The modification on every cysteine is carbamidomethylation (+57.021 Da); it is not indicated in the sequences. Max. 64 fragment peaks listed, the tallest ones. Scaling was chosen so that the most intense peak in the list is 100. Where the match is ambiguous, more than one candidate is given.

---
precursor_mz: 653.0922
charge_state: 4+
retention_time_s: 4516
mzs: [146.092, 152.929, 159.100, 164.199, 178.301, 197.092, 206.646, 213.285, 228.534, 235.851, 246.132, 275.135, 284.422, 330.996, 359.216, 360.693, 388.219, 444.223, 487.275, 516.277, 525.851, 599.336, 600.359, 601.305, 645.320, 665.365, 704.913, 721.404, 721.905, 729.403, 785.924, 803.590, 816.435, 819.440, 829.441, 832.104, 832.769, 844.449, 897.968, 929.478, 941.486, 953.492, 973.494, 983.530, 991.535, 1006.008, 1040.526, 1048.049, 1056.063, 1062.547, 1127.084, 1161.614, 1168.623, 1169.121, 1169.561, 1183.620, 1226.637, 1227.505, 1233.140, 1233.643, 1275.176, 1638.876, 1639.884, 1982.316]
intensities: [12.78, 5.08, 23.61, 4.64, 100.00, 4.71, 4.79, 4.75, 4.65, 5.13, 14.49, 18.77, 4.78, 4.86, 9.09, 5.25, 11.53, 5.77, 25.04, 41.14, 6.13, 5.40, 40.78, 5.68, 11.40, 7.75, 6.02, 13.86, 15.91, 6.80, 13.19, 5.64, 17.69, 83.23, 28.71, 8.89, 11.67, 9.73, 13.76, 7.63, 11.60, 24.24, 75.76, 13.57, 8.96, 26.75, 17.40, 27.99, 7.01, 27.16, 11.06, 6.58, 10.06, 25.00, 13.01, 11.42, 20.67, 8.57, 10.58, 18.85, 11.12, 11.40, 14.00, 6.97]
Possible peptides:
1. QELQEAKEKVAGIESHSELQISR [99%]
Molecular formula: C110H185N33O40
Calculated mass: 2608.3457 Da
Bond coverage: 17 of 22
Source protein: Nuclear mitotic apparatus protein 1 (NUMA1, Q14980)
Protein positions: 847-869
Organism: Homo sapiens
Residues the ladder does not order: A6-K7, K9-I13
Fragment matches: 159.100 (z1), 246.132 (z2), 359.216 (z3), 487.275 (z4), 600.359 (z5), 729.403 (z6), 816.435 (z7), 953.492 (z8), 1040.526 (z9), 1169.561 (z10), 819.440 (z15^2+), 983.530 (z18^2+), 1048.049 (z19^2+), 1168.623 (z21^2+), 1233.140 (z22^2+), 146.092 (c1), 275.135 (c2), 388.219 (c3), 516.277 (c4), 645.320 (c5), 844.449 (c7), 973.494 (c8), 721.404 (c13^2+), 785.924 (c14^2+), 829.441 (c15^2+), 897.968 (c16^2+), 941.486 (c17^2+), 1006.008 (c18^2+), 1062.547 (c19^2+), 1226.637 (c22^2+), 1638.876 (z15+1), 721.905 (c13^2+ M+1), 1169.121 (z21^2+ M+1), 1233.643 (z22^2+ M+1), 1639.884 (z15+1 M+1)

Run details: Species sampled: Homo sapiens. HPF1KO U2OS cells, 2 mM H2O2 10 min; whole cell or nuclear soluble lysate; acidic Arg-C Ultra digestion (pH 5, 3 h); anti-mono-ADPr peptide IP; Orbitrap Fusion Lumos with FAIMS, adenine-ion-triggered HCD or ETD fragmentation. Recorded for this sample: strain: U2OS; material: cells; genotype: HPF1 knockout; treatment: hydrogen peroxide; dose: 2 mM; time: 10 min; extract: nuclear soluble fraction, mono-ADP-ribose peptide enrichment. Protein digestion was performed with trypsin. Mass spectrometer Orbitrap Fusion Lumos, fragmentation ETD.